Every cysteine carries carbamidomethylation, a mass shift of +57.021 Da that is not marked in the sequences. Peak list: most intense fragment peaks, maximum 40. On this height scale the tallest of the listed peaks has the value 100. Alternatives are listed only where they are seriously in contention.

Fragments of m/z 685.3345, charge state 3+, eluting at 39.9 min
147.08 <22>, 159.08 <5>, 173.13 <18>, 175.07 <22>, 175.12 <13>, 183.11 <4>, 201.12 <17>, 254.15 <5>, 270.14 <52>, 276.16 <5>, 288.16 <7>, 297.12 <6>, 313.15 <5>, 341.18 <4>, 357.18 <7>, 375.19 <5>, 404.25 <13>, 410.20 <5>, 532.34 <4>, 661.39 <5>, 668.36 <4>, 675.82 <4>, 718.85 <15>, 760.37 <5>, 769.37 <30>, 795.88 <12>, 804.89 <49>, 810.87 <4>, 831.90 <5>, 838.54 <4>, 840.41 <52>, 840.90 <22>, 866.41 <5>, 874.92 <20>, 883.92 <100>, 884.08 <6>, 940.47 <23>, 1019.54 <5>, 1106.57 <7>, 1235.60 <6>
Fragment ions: 147.08 a2; 159.08 internal SA; 173.13 internal SL-28; 175.07 b2; 183.11 internal SL-18; 201.12 internal SL; 270.14 b3-18; 276.16 y2; 288.16 b3; 357.18 b4-18; 375.19 b4; 404.25 y3; 532.34 y4; 661.39 y5; 718.85 y12^2; 760.37 y13-18^2; 769.37 y13^2; 795.88 y14-18^2; 804.89 y14^2; 831.90 y15-17^2; 840.41 y15^2; 874.92 y16-18^2; 883.92 y16^2; 940.47 y17^2; 1019.54 y8; 1106.57 y9; 1235.60 y10
Suggested sequence: SSLSAATSNESTQEEKKEK
Conf.: 99%
Not ruled out: -
Mods: none
Formula: C82H140N24O37
Precursor error: +0.3 ppm
Intensity explained: 86%
Bond coverage: 13 of 18
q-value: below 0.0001
Protein: C2 domain-containing protein (TRIADDRAFT_60419, B3S861)
Protein positions: 40-58
Precursor neutral mass: 2052.982 Da
Order not shown by the fragments: S8-N9, T12-E14, E18-K19

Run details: Organism of origin: Trichoplax sp. H2. The sample: material: whole animals. The proteins underwent trypsin digestion. Spectra were acquired by HCD fragmentation; the instrument was Q Exactive.